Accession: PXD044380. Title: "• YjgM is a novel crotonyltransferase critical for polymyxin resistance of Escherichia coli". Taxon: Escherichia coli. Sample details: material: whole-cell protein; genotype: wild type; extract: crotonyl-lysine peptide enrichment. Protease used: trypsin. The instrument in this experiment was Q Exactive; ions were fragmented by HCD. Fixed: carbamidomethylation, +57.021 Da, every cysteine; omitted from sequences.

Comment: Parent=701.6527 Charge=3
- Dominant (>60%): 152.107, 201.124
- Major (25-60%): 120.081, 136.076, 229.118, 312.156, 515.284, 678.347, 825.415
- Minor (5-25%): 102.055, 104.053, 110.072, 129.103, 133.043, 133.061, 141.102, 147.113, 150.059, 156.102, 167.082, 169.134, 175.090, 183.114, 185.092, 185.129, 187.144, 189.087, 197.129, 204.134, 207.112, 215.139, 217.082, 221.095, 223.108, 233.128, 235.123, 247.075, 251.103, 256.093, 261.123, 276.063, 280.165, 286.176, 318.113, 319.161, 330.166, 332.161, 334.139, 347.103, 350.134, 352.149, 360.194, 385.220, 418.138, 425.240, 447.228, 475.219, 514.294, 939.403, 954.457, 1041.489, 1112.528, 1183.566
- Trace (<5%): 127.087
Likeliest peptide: DITLAMDCAASEFYK[+68.0262]DGK
Assignment confidence: 0.99
Error: +1.2 ppm
Explained intensity: 67%
Cleavages seen: 12 of 17
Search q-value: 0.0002
Taxon: Escherichia coli
Precursor neutral mass: 2101.936 Da
Order not fixed by the main ion series: D1-I2, L4-C8
Interpreted peaks: 147.113 [y1]; 204.134 [y2]; 319.161 [y3]; 515.284 [y4]; 678.347 [y5]; 825.415 [y6]; 954.457 [y7]; 1041.489 [y8]; 1112.528 [y9]; 1183.566 [y10]; 229.118 [b2]; 330.166 [b3]; 129.103 [y1-H2O]; 312.156 [b3-H2O]; 425.240 [b4-H2O]; 201.124 [a2]; 185.129 [internal LA]; 187.144 [internal IT-CO]; 189.087 [internal SE-CO]; 197.129 [internal IT-H2O]; 215.139 [internal IT]; 217.082 [internal SE]; 247.075 [internal MD]; 276.063 [internal DC]; 286.176 [internal TLA]; 318.113 [internal AMD]; 347.103 [internal DCA]; 360.194 [internal YK[+68.0262]]; 418.138 [internal DCAA]; 475.219 [internal YK[+68.0262]D]; 102.055 [imm(E)]; 104.053 [imm(M)]; 120.081 [imm(F)]; 133.043 [imm(C(cam))]; 136.076 [imm(Y)]